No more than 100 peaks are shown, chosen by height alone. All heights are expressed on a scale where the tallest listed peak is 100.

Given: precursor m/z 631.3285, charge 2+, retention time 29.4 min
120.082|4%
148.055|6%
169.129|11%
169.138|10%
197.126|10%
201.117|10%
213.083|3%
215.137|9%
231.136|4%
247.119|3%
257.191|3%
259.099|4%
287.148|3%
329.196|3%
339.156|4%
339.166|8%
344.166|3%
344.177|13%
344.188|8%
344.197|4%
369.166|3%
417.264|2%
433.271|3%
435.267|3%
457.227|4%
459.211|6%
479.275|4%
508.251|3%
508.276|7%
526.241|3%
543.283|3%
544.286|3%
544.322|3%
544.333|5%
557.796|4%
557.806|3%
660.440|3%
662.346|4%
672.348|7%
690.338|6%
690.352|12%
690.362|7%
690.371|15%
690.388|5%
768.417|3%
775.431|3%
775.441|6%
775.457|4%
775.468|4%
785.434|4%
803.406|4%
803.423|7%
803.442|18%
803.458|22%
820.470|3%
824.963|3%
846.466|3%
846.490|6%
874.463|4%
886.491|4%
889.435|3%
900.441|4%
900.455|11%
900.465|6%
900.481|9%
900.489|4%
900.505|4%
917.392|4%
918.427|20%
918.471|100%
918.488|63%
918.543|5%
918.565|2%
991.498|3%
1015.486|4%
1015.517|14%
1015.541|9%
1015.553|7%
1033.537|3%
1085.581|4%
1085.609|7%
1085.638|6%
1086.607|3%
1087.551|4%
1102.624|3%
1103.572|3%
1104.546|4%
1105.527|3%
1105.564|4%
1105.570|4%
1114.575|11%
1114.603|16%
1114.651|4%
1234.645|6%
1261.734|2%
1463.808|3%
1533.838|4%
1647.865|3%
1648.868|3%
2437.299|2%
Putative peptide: DLFRGTLDPVE
Estimated probability: 99%
Mass error: +5.9 ppm
Protein's organism: Homo sapiens
Observed mass: 1260.642 Da
Stretches of unproven order: D1-L2, R4-T6
Marked peaks: y1+ +E = 148.055 | y3+ +PV = 344.177 | y4+ +D = 459.211 | y8+ = 886.491 | y9+ +F = 1033.537 | b6+ = 690.352 | b7+ +L = 803.442 | b8+ +D = 918.471 | b9+ +P = 1015.517 | b9++ = 508.276 | b10+ +V = 1114.603 | b10++ = 557.796 | b6-H2O+ = 672.348 | b7-H2O+ = 785.434 | b8-H2O+ = 900.455 | a2+ = 201.117 | a7+ = 775.441 | a10+ = 1086.607 | int(LFR) = 417.264 | immonium F = 120.082

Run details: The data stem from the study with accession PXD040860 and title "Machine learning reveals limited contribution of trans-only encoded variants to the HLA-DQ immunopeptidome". The sample is from Homo sapiens. Recorded for this sample: run type: fraction series; strain: IHW09063; material: HLA-homozygous B lymphoblastoid cells; medium: RPMI with 15% fetal bovine serum and sodium pyruvate; extract: HLA-DQ-bound peptides (SPVL3 antibody affinity eluate); fraction: RP-HPLC fraction 22. Proteolytic digestion was not part of the sample preparation. MS used: TripleTOF 5600.